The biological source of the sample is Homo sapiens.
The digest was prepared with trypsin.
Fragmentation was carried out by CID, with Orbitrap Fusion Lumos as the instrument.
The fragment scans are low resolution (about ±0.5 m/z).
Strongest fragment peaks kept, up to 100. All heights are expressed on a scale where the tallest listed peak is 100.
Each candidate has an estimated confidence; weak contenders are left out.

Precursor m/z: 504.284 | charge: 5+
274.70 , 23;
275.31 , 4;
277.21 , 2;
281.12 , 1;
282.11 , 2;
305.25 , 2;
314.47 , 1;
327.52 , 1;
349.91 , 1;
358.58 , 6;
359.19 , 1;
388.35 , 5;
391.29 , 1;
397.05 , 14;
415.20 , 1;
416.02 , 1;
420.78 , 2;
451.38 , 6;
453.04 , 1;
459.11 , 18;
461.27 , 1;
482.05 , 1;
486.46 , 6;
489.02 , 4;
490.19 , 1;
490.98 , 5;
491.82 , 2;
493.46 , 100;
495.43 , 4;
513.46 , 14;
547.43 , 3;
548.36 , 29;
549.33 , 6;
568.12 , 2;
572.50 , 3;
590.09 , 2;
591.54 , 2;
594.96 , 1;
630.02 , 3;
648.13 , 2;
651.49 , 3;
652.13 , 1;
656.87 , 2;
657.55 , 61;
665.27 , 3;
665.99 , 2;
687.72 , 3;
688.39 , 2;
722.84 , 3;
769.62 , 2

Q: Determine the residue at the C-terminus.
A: Lysine, written K.

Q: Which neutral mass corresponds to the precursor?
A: 2516.384 Da, where the mass equals 5 times (m/z − 1.00728).

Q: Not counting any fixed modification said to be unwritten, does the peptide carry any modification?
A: Yes, the peptide carries a TMTpro tag on the N-terminus, a TMTpro tag on K11 and a TMTpro tag on K13.

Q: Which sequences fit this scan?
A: {"[+304.2071]-RPRDEDDADYK[+304.2071]PK[+304.2071]": "very strong"}

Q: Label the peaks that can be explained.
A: {"b11^3": 657.55, "y2": 548.36, "y2^2": 274.70, "b9^3": 459.11, "b10^3": 513.46, "b7^3": 397.05, "y2 13C": 549.33, "y1": 451.38, "y3^2": 490.98, "y4^2": 572.50, "y7^2": 722.84, "b10^2": 769.62}

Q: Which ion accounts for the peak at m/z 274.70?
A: Peak m/z 274.70 -> y2^2: the last 2 residues (PK), charge 2+.

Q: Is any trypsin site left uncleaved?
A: Uncut after R3; total 1.

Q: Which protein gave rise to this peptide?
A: DNA topoisomerase 1 (TOP1, P11387), residues 138 to 150.

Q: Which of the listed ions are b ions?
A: b7, b9, b10 and b11.